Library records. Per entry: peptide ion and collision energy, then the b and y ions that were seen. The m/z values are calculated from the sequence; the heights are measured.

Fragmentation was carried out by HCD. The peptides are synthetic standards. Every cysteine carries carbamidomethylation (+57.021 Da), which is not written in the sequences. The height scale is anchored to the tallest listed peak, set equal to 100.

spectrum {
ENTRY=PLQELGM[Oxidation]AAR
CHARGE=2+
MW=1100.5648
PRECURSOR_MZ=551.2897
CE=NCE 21
mass/charge | rel. int. | Ion
175.119 | 11 | y1
211.144 | 54 | b2
246.156 | 3 | y2
317.193 | 5 | y3
339.203 | 40 | b3
446.221 | 46 | y8++
464.229 | 5 | y4
468.245 | 28 | b4
502.763 | 13 | y9++
521.250 | 72 | y5
581.329 | 38 | b5
634.334 | 34 | y6
763.377 | 57 | y7
856.423 | 3 | b8
891.435 | 100 | y8
927.460 | 9 | b9
1004.519 | 15 | y9
}

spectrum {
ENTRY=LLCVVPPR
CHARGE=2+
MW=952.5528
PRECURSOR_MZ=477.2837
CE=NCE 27
mass/charge | rel. int. | Ion
175.119 | 8 | y1
227.175 | 25 | b2
272.172 | 3 | y2
364.200 | 44 | y6++
369.224 | 76 | y3
387.206 | 28 | b3
420.742 | 7 | y7++
468.293 | 70 | y4
486.274 | 10 | b4
567.361 | 56 | y5
585.343 | 4 | b5
727.392 | 100 | y6
840.476 | 9 | y7
}

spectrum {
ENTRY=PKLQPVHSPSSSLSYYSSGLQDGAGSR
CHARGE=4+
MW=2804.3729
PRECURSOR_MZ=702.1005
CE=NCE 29
mass/charge | rel. int. | Ion
175.119 | 13 | y1
226.155 | 17 | b2
262.151 | 8 | y2
319.172 | 33 | y3
339.239 | 3 | b3
345.662 | 9 | y7++
390.210 | 8 | y4
400.742 | 7 | b7++
402.204 | 10 | y8++
444.259 | 6 | b8++
447.231 | 67 | y5
467.298 | 7 | b4
474.231 | 9 | y10++
482.596 | 4 | b14+++
517.747 | 6 | y11++
562.258 | 77 | y6
599.278 | 4 | y12++
620.316 | 9 | b17+++
623.333 | 18 | b12++
649.327 | 5 | b18+++
679.875 | 18 | b13++
690.317 | 100 | y7
723.391 | 67 | b14++
780.868 | 6 | y15++
803.401 | 27 | y8
804.923 | 60 | b15++
860.422 | 54 | y9
886.454 | 31 | b16++
903.447 | 8 | y26+++
929.970 | 12 | b17++
947.454 | 36 | y10
973.486 | 12 | b18++
1001.997 | 25 | b19++
1034.486 | 39 | y11
1197.549 | 8 | y12
}

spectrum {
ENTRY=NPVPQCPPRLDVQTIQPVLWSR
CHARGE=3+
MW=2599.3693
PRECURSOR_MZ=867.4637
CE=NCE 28
mass/charge | rel. int. | Ion
175.119 | 2 | y1
212.103 | 10 | b2
311.171 | 21 | b3
448.230 | 1 | y3
757.436 | 7 | y6
858.448 | 6 | b15++
885.494 | 3 | y7
953.039 | 8 | y16++
998.578 | 1 | y8
1033.054 | 4 | y17++
1097.083 | 2 | y18++
1099.626 | 2 | y9
1145.610 | 100 | y19++
1195.144 | 3 | y20++
}

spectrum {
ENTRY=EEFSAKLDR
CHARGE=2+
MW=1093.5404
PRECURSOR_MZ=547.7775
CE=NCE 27
mass/charge | rel. int. | Ion
175.119 | 29 | y1
259.092 | 47 | b2
266.166 | 2 | y4++
290.146 | 11 | y2
301.685 | 3 | y5++
345.201 | 20 | y6++
403.230 | 31 | y3
406.161 | 7 | b3
418.735 | 100 | y7++
483.256 | 28 | y8++
493.193 | 3 | b4
531.325 | 41 | y4
564.230 | 2 | b5
602.362 | 41 | y5
689.394 | 78 | y6
692.325 | 1 | b6
805.409 | 2 | b7
836.462 | 69 | y7
920.436 | 10 | b8
965.505 | 3 | y8
}

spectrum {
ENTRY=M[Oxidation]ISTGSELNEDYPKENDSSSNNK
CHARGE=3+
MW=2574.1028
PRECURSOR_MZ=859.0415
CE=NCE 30
mass/charge | rel. int. | Ion
147.113 | 6 | y1
261.127 | 100 | b2
261.156 | 18 | y2
348.159 | 48 | b3
375.199 | 13 | y3
449.206 | 3 | b4
506.228 | 3 | b5
549.263 | 11 | y5
561.755 | 4 | y10++
593.260 | 2 | b6
610.281 | 28 | y11++
636.295 | 32 | y6
691.813 | 16 | y12++
722.303 | 2 | b7
749.326 | 8 | y13++
751.322 | 8 | y7
813.848 | 5 | y14++
835.387 | 2 | b8
865.365 | 16 | y8
870.869 | 19 | y15++
927.411 | 18 | y16++
991.932 | 10 | y17++
994.407 | 17 | y9
1035.448 | 10 | y18++
1057.447 | 2 | b19++
1063.959 | 31 | y19++
1114.483 | 26 | y20++
1122.502 | 8 | y10
1157.984 | 65 | b21++
1157.999 | 65 | y21++
1214.541 | 4 | y22++
1219.555 | 65 | y11
1382.618 | 20 | y12
1497.645 | 9 | y13
1626.688 | 6 | y14
1740.731 | 5 | y15
1853.815 | 2 | y16
}

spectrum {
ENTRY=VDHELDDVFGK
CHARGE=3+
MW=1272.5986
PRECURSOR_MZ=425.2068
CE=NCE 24
mass/charge | rel. int. | Ion
147.113 | 13 | y1
176.105 | 5 | y3++
176.584 | 1 | b3++
204.134 | 33 | y2
215.103 | 4 | b2
225.639 | 5 | y4++
241.106 | 1 | b4++
283.153 | 1 | y5++
297.648 | 1 | b5++
340.666 | 1 | y6++
351.203 | 100 | y3
352.162 | 7 | b3
355.161 | 14 | b6++
397.208 | 2 | y7++
412.675 | 19 | b7++
450.271 | 21 | y4
462.209 | 1 | b8++
481.204 | 18 | b4
530.259 | 5 | y9++
535.743 | 1 | b9++
565.298 | 26 | y5
587.772 | 46 | y10++
594.288 | 13 | b5
680.325 | 16 | y6
709.315 | 12 | b6
793.409 | 3 | y7
824.342 | 62 | b7
922.452 | 5 | y8
923.411 | 6 | b8
}

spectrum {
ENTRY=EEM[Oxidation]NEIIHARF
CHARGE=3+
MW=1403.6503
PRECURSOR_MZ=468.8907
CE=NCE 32
mass/charge | rel. int. | Ion
166.086 | 9 | y1
259.092 | 2 | b2
265.645 | 35 | y4++
322.187 | 28 | y2
378.729 | 17 | y6++
393.224 | 45 | y3
443.251 | 14 | y7++
500.272 | 20 | y8++
530.283 | 100 | y4
573.790 | 12 | y9++
638.311 | 2 | y10++
643.367 | 59 | y5
649.213 | 1 | b5
756.452 | 22 | y6
885.494 | 6 | y7
999.537 | 4 | y8
}

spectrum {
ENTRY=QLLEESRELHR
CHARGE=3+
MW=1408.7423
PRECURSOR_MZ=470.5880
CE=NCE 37
mass/charge | rel. int. | Ion
156.593 | 1 | y2++
175.119 | 68 | y1
213.135 | 1 | y3++
242.150 | 3 | b2
312.178 | 12 | y2
355.234 | 1 | b3
355.706 | 3 | y5++
399.222 | 59 | y6++
425.262 | 14 | y3
463.744 | 43 | y7++
528.265 | 80 | y8++
554.305 | 13 | y4
584.807 | 100 | y9++
618.323 | 1 | b10++
641.349 | 16 | y10++
700.351 | 1 | b6
856.452 | 1 | b7
926.480 | 1 | y7
}

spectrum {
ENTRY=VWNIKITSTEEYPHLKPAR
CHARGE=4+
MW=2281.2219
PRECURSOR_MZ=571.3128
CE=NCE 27
mass/charge | rel. int. | Ion
175.119 | 7 | y1
286.155 | 17 | b2
361.227 | 2 | y6++
400.198 | 5 | b3
409.753 | 9 | y7++
471.304 | 5 | y4
491.285 | 9 | y8++
513.282 | 4 | b4
555.806 | 12 | y9++
590.656 | 14 | y15+++
620.328 | 12 | y10++
628.351 | 10 | y16+++
666.365 | 100 | y17+++
670.852 | 15 | y11++
728.392 | 55 | y18+++
764.891 | 20 | y13++
818.500 | 6 | y7
821.433 | 17 | y14++
885.481 | 11 | y15++
}